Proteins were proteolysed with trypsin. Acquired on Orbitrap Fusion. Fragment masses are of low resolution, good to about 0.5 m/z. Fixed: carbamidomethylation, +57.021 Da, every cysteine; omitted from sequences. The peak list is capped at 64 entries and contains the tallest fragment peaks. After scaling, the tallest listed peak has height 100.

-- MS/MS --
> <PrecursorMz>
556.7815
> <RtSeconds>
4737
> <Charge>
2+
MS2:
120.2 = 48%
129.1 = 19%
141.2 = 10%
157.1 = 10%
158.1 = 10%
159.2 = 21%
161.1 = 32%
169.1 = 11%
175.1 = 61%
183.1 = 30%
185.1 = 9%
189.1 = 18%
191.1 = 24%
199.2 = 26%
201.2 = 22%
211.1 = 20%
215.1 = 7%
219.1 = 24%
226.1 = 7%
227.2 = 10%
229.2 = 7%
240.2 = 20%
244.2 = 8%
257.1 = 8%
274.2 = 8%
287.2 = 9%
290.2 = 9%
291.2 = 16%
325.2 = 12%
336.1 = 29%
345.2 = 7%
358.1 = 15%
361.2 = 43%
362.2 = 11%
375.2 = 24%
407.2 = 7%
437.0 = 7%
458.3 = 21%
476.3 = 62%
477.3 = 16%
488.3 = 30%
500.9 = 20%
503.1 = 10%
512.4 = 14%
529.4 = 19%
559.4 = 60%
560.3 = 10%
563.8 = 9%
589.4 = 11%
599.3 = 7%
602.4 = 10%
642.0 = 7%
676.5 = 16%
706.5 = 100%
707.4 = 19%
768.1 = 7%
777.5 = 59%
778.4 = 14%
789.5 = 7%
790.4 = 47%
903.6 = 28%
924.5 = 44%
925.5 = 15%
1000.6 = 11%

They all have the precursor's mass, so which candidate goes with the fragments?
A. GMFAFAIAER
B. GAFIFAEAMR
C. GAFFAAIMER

The answer is A, GMFAFAIAER. Totals of matched b and y ions: 10 for A, 3 for B and 3 for C.

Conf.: 99%
Peaks accounted for:
  706.5 y6
  175.1 y1
  559.4 y5
  777.5 y7
  120.2 immonium F
  924.5 y8
  161.1 a2
  488.3 y4
  336.1 b3
  375.2 y3
  707.4 y6 M+1
  189.1 b2
  925.5 y8 M+1
  778.4 y7 M+1
  158.1 y1-NH3
  157.1 y1-H2O
  560.3 y5 M+1
  287.2 y2-NH3
  407.2 b4